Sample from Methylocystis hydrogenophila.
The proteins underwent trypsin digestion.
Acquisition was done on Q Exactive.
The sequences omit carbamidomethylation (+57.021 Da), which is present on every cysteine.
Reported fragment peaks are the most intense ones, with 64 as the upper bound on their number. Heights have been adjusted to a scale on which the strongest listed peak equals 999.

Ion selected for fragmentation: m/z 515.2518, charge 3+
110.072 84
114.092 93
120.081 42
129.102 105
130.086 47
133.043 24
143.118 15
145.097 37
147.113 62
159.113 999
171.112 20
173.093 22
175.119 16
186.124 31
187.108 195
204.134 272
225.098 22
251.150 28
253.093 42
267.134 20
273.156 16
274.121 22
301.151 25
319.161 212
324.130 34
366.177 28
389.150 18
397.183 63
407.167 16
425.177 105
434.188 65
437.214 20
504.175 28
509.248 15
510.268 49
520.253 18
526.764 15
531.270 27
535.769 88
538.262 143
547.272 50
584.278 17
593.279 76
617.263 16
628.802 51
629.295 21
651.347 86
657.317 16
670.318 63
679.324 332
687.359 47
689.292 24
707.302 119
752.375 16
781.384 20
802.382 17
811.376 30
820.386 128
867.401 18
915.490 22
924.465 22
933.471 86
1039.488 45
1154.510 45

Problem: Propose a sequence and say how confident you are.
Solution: SVTADHLICLDDGK, 99%

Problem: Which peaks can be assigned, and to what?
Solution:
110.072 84 imm(H)
114.092 93 n/a
120.081 42 n/a
129.102 105 y1-H2O
130.086 47 y1-NH3
133.043 24 imm(C(cam))
143.118 15 n/a
145.097 37 internal TA-CO
147.113 62 y1
159.113 999 a2
171.112 20 n/a
173.093 22 internal TA
175.119 16 n/a
186.124 31 y2-H2O
187.108 195 b2
204.134 272 y2
225.098 22 internal DH-CO
251.150 28 internal HL
253.093 42 internal DH
267.134 20 n/a
273.156 16 n/a
274.121 22 internal IC
301.151 25 y3-H2O
319.161 212 y3
324.130 34 internal ADH
366.177 28 internal DHL
389.150 18 internal CLD
397.183 63 n/a
407.167 16 n/a
425.177 105 internal TADH
434.188 65 y4
437.214 20 internal ADHL
504.175 28 internal CLDD
509.248 15 p-H2O^3
510.268 49 n/a
520.253 18 n/a
526.764 15 y9-H2O^2
531.270 27 n/a
535.769 88 y9^2
538.262 143 n/a
547.272 50 y5
584.278 17 y10-H2O^2
593.279 76 y10^2
617.263 16 n/a
628.802 51 y11^2
629.295 21 n/a
651.347 86 n/a
657.317 16 n/a
670.318 63 y12-H2O^2
679.324 332 y12^2
687.359 47 n/a
689.292 24 y6-H2O
707.302 119 y6
752.375 16 n/a
781.384 20 n/a
802.382 17 y7-H2O
811.376 30 n/a
820.386 128 y7
867.401 18 n/a
915.490 22 n/a
924.465 22 n/a
933.471 86 y8
1039.488 45 n/a
1154.510 45 n/a

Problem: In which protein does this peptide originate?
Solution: MucR family transcriptional regulator (EHO51_17345, A0A3G8MA11, Methylocystis rosea), residues 70 to 83.